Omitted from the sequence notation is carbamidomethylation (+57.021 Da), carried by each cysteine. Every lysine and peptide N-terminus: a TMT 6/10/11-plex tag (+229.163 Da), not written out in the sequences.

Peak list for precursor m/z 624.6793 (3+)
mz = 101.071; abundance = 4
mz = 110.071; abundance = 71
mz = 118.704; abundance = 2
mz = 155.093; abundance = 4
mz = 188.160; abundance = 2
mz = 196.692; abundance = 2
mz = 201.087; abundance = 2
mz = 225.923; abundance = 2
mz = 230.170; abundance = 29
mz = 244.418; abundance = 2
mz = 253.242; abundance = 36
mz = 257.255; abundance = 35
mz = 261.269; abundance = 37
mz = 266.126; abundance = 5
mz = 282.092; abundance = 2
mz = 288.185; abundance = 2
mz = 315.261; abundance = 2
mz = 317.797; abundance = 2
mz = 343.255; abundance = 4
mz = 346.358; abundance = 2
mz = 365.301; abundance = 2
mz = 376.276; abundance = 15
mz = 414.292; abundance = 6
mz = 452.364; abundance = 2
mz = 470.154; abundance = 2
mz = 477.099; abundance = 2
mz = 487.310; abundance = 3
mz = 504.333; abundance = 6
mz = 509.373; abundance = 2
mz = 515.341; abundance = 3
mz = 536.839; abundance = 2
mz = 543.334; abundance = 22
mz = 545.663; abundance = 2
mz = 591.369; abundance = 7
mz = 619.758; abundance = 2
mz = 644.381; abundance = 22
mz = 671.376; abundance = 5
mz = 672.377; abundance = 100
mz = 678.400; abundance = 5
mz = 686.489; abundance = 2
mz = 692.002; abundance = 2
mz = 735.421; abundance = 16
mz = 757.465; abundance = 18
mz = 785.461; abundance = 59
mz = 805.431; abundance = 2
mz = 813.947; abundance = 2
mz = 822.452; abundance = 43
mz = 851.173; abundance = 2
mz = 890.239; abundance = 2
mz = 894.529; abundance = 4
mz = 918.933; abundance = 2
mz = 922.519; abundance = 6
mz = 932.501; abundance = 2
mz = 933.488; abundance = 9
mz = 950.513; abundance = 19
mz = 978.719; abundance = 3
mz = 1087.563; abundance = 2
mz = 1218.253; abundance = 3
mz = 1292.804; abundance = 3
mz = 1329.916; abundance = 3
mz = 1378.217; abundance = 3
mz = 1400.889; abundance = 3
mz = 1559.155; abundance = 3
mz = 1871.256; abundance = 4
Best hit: LAEEIHQSGSSQK
Match confidence: firm, 99%
Runners-up: none
Elemental formula: C74[13C]8H136N20[15N]2O27
Error: +0.3 ppm
Explained intensity: 72%
Backbone bonds with an ion: 12 of 12
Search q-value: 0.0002
From protein: Spectrin beta (MGAL_10B018928, A0A8B6F9T9)
Residues: 1014-1026
Organism: Mytilus galloprovincialis
Interpreted peaks: 101.071 (imm(Q)), 110.071 (imm(H)), 201.087 (int AE), 230.170 (whole tag), 266.126 (int HQ), 315.261 (a1), 343.255 (b1), 376.276 (y1), 414.292 (b2), 487.310 (y2-NH3), 504.333 (y2), 515.341 (a3), 543.334 (b3), 591.369 (y3), 644.381 (a4), 672.377 (b4), 678.400 (y4), 735.421 (y5), 757.465 (a5), 785.461 (b5), 805.431 (y6-NH3), 822.452 (y6), 894.529 (a6), 922.519 (b6), 932.501 (y7-H2O), 933.488 (y7-NH3), 950.513 (y7), 1087.563 (y8)

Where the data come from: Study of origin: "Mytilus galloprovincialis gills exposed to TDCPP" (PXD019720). Material from Mytilus galloprovincialis was analysed. Sample details: run type: fraction series; material: gills; mixed conditions: control, solvent control (acetone) and TDCPP 10 µg/L at 7 and 28 days; extract: high pH reversed-phase peptide fraction; fraction: fraction 7. enzyme=trypsin. Data were collected on LTQ Orbitrap Elite.